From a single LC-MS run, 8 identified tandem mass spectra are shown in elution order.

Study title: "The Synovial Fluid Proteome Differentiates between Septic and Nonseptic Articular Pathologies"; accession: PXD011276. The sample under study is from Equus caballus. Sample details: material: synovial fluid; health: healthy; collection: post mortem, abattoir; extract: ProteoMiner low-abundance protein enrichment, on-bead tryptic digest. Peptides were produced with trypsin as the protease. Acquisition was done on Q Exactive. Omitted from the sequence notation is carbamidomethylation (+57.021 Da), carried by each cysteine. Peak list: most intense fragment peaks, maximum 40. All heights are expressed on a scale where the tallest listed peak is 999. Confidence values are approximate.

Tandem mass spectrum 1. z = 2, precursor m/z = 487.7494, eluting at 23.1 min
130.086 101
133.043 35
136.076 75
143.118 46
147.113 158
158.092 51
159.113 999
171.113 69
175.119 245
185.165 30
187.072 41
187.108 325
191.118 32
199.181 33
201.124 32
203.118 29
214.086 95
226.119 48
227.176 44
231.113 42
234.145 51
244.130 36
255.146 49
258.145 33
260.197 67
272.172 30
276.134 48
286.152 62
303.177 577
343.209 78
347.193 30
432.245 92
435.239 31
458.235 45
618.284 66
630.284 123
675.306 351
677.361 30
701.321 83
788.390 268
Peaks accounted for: a2 159.113, y2 303.177, y6 675.306, b2 187.108, y7 788.390, y1 175.119, internal-LG 171.113, y5 618.284, y2-NH3 286.152, y1-NH3 158.092, internal-LG-CO 143.118, internal-GE 187.072
Likeliest peptide: SVLGEADQR, probability 0.99
Precursor mass error: +1.4 ppm
Matched intensity: 66%
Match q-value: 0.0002
Order not shown by the fragments: S1-V2, E5-D7

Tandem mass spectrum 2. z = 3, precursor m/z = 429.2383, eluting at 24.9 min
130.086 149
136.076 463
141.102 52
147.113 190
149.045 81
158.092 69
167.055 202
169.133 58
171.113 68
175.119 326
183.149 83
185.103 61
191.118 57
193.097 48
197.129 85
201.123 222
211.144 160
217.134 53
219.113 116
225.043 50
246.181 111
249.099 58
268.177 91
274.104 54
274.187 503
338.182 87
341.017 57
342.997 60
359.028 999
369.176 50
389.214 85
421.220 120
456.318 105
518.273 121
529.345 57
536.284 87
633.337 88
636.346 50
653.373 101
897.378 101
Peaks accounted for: y2 274.187, y1 175.119, y4-H2O 518.273, b6 653.373, b2-NH3 268.177, y5 633.337, y4 536.284, y3 389.214, y1-NH3 158.092, b6-NH3 636.346, internal-PVGD 369.176
Likeliest peptide: KRPVGDPFDVR, probability 0.99
Precursor mass error: -0.6 ppm
Matched intensity: 28%
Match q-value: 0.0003
Order not shown by the fragments: K1-D6

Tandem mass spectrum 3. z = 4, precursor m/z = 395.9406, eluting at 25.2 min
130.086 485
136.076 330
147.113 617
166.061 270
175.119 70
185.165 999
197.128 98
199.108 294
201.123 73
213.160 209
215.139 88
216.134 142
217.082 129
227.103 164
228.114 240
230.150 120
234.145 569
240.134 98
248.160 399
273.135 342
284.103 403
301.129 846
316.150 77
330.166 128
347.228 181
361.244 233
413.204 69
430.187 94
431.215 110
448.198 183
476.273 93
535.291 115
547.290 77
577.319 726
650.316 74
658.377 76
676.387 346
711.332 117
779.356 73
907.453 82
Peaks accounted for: y1 147.113, y2 234.145, y1-NH3 130.086, immonium Y 136.076, b3 448.198, y3 347.228, y2-H2O 216.134, y5 535.291, b3-H2O 430.187, y8 907.453, y6 650.316, y7 779.356
Likeliest peptide: FYHPEKEDGMLSK, probability 0.99
Precursor mass error: -0.5 ppm
Matched intensity: 30%
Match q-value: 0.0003
Order not shown by the fragments: F1-H3, P4-E5, G9-M10
Further peaks fit a co-eluting peptide: IVTDLTK, 2+, precursor 395.24. Ions: b2 213.160, y2 248.160, y3 361.244, y4 476.273, y5 577.319, y6 676.387

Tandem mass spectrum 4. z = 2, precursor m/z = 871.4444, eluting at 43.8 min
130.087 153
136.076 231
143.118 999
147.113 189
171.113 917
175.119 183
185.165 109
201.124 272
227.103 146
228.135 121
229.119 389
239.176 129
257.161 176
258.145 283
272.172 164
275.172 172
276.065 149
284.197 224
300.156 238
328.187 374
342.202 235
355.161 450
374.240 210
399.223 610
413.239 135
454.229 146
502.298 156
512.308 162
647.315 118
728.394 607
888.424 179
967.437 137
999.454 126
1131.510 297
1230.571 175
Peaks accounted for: a2 143.118, b2 171.113, b4 399.223, y6 728.394, internal-PEQ 355.161, internal-LD 229.119, internal-VLD 328.187, y9 1131.510, y2-NH3 258.145, internal-LD-CO 201.124, internal-LDL 342.202, b3 284.197, y3 374.240, y1 147.113, y7 888.424, y2-H2O 257.161, y10 1230.571, y2 275.172, b5 512.308, y4 502.298, y1-NH3 130.087, internal-PEQV 454.229, internal-PE 227.103, y8-NH3 999.454, internal-QV 228.135
Likeliest peptide: AVLDLVDQCPEQVQK, probability 0.99
Precursor mass error: +1.5 ppm
Matched intensity: 83%
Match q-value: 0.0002
Order not shown by the fragments: A1-V2, D7-Q8, P10-E11

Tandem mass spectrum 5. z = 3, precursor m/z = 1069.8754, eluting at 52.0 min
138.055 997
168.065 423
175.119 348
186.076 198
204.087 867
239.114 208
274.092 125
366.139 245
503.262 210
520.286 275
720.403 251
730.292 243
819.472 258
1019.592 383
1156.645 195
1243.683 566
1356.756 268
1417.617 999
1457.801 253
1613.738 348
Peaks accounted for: b12 1417.617, y11 1243.683, y9 1019.592, y1 175.119, b14 1613.738, y4 520.286, y12 1356.756, y7 819.472, y13 1457.801, y6 720.403, b6 730.292, y4-NH3 503.262, internal-HT 239.114, y10 1156.645
Likeliest peptide: SCRPNDVTCVLDPVHTISHTVVSLPTFR, probability 0.90
Precursor mass error: +2.5 ppm
Matched intensity: 63%
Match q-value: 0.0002
Order not shown by the fragments: S1-D6, V7-D12, P13-V14, T20-V21, S23-L24, P25-F27

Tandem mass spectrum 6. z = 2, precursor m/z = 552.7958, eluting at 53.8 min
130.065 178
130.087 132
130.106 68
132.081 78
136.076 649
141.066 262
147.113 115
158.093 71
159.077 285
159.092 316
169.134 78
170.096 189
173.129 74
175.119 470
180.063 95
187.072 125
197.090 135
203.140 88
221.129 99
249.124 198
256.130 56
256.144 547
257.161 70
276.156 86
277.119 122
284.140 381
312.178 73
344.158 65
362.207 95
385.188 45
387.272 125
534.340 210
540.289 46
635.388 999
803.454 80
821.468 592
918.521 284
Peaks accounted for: y5 635.388, y6 821.468, internal-PW-CO 256.144, y1 175.119, internal-PW 284.140, immonium W 159.092, a2 159.077, y7 918.521, y4 534.340, internal-TF 249.124, b2 187.072, y3 387.272, internal-TF-CO 221.129, internal-TFL 362.207, y6-H2O 803.454, y1-NH3 158.093, y2-NH3 257.161, a3 256.130, internal-PWT 385.188
Likeliest peptide: GEPWTFLVR, probability 0.99
Precursor mass error: +0.6 ppm
Matched intensity: 67%
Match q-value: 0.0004
Order not shown by the fragments: G1-E2, L7-V8

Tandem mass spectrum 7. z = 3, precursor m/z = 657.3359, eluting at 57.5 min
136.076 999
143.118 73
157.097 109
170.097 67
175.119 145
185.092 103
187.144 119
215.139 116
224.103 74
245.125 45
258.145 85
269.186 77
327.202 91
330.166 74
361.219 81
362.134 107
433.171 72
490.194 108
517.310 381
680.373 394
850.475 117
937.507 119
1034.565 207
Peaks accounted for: immonium Y 136.076, y6 680.373, y5 517.310, y10 1034.565, y1 175.119, y9 937.507, internal-TL-CO 187.144, y8 850.475, internal-TL 215.139, internal-GV 157.097, b5-H2O 490.194, b3-H2O 362.134, internal-PS 185.092, internal-GVT 258.145, y3 361.219, internal-TLD 330.166, b4-H2O 433.171, y2-NH3 245.125
Likeliest peptide: ESYAGVTLDPSGIYGVVSR, probability 0.90
Precursor mass error: +3.3 ppm
Matched intensity: 90%
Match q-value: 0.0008
Order not shown by the fragments: E1-D9, G12-I13, G15-V16, V17-S18

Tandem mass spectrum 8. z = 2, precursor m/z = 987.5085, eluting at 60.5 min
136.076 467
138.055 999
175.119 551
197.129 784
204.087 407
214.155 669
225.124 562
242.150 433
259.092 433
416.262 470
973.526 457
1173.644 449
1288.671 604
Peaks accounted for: a2 214.155, y11 1288.671, b2-NH3 225.124, y1 175.119, y3 416.262, y8 973.526, y10 1173.644, b2 242.150, internal-EE 259.092
Likeliest peptide: QLEESVDSLSEELVQLR, probability 0.90
Precursor mass error: +3.6 ppm
Matched intensity: 64%
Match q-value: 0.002
Order not shown by the fragments: Q1-L2, E3-V6, S8-L9, S10-V14, Q15-L16